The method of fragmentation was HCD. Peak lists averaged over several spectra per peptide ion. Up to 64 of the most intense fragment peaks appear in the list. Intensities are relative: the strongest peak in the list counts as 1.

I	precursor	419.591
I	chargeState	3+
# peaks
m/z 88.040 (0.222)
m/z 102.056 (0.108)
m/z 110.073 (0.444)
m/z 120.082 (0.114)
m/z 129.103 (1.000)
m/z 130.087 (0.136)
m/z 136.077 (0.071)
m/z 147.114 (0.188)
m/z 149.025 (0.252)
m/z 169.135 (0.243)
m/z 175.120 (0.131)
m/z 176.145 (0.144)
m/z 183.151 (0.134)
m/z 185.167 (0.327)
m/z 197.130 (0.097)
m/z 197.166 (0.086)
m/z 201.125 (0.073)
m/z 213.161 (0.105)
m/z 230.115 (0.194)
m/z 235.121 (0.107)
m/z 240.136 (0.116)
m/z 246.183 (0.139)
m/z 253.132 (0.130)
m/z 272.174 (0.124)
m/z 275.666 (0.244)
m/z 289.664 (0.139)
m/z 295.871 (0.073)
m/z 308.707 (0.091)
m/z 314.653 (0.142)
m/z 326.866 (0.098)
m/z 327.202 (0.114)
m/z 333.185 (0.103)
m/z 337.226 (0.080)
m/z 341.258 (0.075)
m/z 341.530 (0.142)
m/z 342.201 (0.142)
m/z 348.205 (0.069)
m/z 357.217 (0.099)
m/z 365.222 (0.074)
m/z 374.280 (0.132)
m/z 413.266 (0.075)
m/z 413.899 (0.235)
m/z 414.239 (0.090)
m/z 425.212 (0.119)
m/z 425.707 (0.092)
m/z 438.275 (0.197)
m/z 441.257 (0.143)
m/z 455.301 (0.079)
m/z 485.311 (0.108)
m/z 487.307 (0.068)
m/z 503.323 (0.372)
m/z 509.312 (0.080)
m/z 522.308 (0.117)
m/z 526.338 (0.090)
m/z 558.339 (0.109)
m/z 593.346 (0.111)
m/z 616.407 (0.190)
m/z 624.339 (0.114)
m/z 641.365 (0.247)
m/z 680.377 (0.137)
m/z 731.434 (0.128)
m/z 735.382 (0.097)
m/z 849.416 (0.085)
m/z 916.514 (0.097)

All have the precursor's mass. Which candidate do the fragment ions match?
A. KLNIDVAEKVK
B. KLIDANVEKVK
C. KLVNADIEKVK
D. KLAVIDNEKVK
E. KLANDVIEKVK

C; KLVNADIEKVK. The b and y ions that match come to 6 for A, 4 for B, 12 for C, 4 for D and 7 for E.

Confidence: near certain, 99%
Fragment annotation: y1-H2O = 129.103, y4 = 503.323, b6 = 641.365, Imm-D = 88.040, b4-NH3 = 438.275, y5 = 616.407, y1 = 147.114, y2 = 246.183, y1-NH3 = 130.087, y3 = 374.280, y6 = 731.434, int. LVN = 327.202, b6-NH3 = 624.339, Imm-E = 102.056, y4-H2O = 485.311, y6-H2O^2 = 357.217, y8 = 916.514, y5^2 = 308.707, b5 = 526.338, b5-NH3 = 509.312, b4 = 455.301, b3 = 341.258